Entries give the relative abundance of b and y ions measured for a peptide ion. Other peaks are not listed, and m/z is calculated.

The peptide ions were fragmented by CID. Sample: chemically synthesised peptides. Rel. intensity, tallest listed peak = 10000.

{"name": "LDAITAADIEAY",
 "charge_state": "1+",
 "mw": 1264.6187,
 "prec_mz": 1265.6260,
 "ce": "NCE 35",
 "peaks": [[1084.552, 10000, "b11"], [1013.515, 6499, "b10"], [884.472, 4399, "b9"], [771.388, 3201, "b8"], [656.361, 1300, "b7"], [853.394, 900, "y8"], [585.324, 800, "b6"], [752.346, 600, "y7"], [681.309, 300, "y6"], [966.478, 300, "y9"], [1037.515, 200, "y10"], [1152.542, 200, "y11"], [514.287, 100, "b5"]]}

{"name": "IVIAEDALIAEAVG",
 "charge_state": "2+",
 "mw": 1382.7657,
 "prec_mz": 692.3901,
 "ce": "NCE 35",
 "peaks": [[938.556, 10000, "b9"], [1209.672, 6925, "b12"], [825.472, 4615, "b8"], [446.225, 3845, "y5"], [559.309, 3077, "y6"], [1009.593, 3077, "b10"], [1138.635, 2308, "b11"], [375.187, 1539, "y4"], [858.457, 1539, "y9"], [1058.536, 1539, "y11"], [526.324, 769, "b5"], [672.393, 769, "y7"]]}

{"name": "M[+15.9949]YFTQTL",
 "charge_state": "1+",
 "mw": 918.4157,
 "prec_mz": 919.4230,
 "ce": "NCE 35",
 "peaks": [[788.328, 10000, "b6"], [687.281, 7598, "b5"], [458.174, 4500, "b3"], [559.222, 3401, "b4"], [609.324, 1801, "y5"], [311.106, 1500, "b2"], [462.256, 1500, "y4"], [361.208, 400, "y3"], [772.388, 300, "y6"]]}

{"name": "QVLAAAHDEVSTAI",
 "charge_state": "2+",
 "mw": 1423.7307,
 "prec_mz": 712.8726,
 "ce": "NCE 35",
 "peaks": [[647.325, 10000, "b13++"], [1034.526, 4204, "b10"], [611.807, 2754, "b12++"], [648.843, 1740, "y13++"], [391.219, 1449, "y4"], [1121.559, 1160, "b11"], [691.389, 724, "b7"], [935.458, 724, "b9"], [517.767, 580, "b10++"], [561.283, 580, "b11++"], [1222.606, 580, "b12"], [304.187, 435, "y3"], [412.255, 290, "b4"], [490.287, 290, "y5"], [554.330, 290, "b6"], [599.309, 290, "y12++"], [942.453, 290, "y9"], [1013.490, 290, "y10"], [1084.527, 290, "y11"], [1197.611, 290, "y12"], [341.218, 145, "b3"], [468.233, 145, "b9++"], [483.293, 145, "b5"], [619.330, 145, "y6"], [871.416, 145, "y8"], [1293.643, 145, "b13"]]}